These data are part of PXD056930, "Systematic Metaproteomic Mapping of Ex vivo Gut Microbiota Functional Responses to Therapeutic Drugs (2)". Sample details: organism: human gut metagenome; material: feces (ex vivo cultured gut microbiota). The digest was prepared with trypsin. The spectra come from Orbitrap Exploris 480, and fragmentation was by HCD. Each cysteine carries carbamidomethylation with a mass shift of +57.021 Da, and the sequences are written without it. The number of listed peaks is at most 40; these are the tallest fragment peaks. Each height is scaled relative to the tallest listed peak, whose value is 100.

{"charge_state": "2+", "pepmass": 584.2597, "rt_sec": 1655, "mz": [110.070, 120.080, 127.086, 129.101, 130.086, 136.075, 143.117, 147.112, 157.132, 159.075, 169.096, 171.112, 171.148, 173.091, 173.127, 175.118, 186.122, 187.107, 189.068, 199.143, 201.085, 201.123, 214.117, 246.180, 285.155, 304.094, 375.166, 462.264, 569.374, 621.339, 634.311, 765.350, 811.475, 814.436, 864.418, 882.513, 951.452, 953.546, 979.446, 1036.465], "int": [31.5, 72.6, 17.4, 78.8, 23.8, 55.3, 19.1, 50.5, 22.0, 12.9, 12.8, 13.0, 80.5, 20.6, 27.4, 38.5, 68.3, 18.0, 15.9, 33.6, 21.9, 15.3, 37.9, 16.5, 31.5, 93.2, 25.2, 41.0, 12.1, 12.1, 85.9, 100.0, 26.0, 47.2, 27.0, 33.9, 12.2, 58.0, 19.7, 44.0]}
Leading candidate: MGDVMGDLSSR, probability 99%
Modified residues: none; Elemental formula: C45H78N14O18S2; Theoretical neutral mass: 1166.5060 Da; Precursor error: -1.0 ppm; Intensity explained: 32%; Cleavages seen: 7 of 10
Peak labels:
y7 765.350
b3 304.094
y6 634.311
y10 1036.465
y4 462.264
y1 175.118
y8 864.418
y9 979.446
b2 189.068